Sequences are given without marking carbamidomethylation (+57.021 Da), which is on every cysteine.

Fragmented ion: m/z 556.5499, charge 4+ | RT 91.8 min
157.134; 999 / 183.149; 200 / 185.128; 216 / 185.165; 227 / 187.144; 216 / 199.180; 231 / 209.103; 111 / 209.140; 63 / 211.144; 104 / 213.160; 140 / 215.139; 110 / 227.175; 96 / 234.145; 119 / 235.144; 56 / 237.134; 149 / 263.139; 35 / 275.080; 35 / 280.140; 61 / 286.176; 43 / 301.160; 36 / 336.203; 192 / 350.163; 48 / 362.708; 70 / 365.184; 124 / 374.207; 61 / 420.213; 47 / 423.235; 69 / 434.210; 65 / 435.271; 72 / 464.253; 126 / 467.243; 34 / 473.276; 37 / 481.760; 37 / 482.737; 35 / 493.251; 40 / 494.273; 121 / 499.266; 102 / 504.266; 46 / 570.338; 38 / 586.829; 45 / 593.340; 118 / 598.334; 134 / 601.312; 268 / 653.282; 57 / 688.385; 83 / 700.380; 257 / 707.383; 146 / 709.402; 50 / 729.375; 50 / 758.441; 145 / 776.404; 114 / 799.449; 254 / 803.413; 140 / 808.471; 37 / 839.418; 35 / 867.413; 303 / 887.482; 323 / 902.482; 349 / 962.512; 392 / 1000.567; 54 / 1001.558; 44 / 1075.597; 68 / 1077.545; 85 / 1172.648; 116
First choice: AITIAHAVNCPLYVVHVMSK (firm)
PTMs: only the fixed ones; Elemental formula: C100H163N27O26S2; Monoisotopic mass: 2222.1704 Da; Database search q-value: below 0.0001; Observed mass: 2222.170 Da
Annotated peaks:
157.134: a2
185.128: b2
234.145: y2
280.140: int(AHA)
286.176: b3
301.160: y5^2
336.203: int(VVH)
365.184: y3
374.207: int(PLY)
423.235: int(TIAH)
435.271: int(VVHV)
464.253: y4
467.243: int(VHVM)
473.276: int(PLYV)
481.760: y8^2
499.266: int(YVVH)
586.829: y10^2
601.312: y5
700.380: y6
709.402: int(PLYVVH)
799.449: y7
962.512: y8
1075.597: y9
1172.648: y10

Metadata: Origin (species): Dicentrarchus labrax. Experimental condition: material: liver; time: 85 days of feeding. Peptides were generated by digestion with trypsin. The mass spectrometer was Q Exactive.